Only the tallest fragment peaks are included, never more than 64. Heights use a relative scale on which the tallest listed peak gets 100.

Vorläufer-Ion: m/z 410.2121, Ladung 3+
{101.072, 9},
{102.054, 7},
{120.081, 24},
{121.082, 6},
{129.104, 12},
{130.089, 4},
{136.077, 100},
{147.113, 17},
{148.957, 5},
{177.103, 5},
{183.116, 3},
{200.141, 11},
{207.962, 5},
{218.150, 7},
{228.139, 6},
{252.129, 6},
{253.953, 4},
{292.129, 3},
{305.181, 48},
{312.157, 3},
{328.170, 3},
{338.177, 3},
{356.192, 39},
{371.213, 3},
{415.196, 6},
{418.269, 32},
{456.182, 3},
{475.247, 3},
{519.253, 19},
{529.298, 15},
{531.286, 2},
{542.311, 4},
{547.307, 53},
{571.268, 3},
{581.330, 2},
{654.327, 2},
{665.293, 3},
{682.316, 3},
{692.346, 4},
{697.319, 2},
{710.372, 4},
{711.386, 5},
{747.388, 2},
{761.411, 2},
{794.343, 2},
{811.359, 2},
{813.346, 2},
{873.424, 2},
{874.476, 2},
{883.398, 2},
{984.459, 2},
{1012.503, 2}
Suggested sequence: NLQYYEISAK, probability 0.99
Modifications: none | Monoisotopic mass: 1227.6136 Da | Bonds covered: 8 of 9 | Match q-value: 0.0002 | Neutral mass: 1227.614 Da
Peaks accounted for:
  101.072 imm. Q
  102.054 imm. E
  136.077 imm. Y
  147.113 y1
  200.141 a2
  218.150 y2
  228.139 b2
  292.129 QY internal
  305.181 y3
  338.177 b3-H2O
  356.192 b3
  418.269 y4
  519.253 b4
  529.298 y5-H2O
  547.307 y5
  654.327 a5
  665.293 b5-NH3
  682.316 b5
  710.372 y6
  794.343 b6-NH3
  811.359 b6
  873.424 y7
  984.459 y8-NH3

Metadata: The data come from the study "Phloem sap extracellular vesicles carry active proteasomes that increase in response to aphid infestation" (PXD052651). Taxon: Cucumis melo var. momordica. Proteins were subjected to digestion with trypsin. Data were collected on TripleTOF 5600.